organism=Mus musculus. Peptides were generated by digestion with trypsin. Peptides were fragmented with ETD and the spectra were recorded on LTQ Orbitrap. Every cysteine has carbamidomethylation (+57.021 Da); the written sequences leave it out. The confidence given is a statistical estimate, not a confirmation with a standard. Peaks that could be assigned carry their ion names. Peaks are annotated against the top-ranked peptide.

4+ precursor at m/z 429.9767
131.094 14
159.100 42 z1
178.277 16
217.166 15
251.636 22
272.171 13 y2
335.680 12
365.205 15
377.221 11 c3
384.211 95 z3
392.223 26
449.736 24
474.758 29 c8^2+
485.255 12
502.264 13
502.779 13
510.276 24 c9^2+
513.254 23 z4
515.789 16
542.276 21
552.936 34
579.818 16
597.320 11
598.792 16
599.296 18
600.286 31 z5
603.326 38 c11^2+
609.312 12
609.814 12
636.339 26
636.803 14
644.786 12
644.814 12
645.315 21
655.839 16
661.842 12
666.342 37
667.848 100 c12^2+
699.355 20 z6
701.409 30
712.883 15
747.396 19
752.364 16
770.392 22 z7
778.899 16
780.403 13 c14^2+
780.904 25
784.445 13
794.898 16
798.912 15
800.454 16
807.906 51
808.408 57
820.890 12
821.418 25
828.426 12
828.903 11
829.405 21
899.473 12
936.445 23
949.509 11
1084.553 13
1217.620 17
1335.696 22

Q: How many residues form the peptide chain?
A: Peptide length = 15 residues.

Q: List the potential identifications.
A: IM[Oxidation]VHPHVTAVSEQPR
Assignment confidence: confident, 99%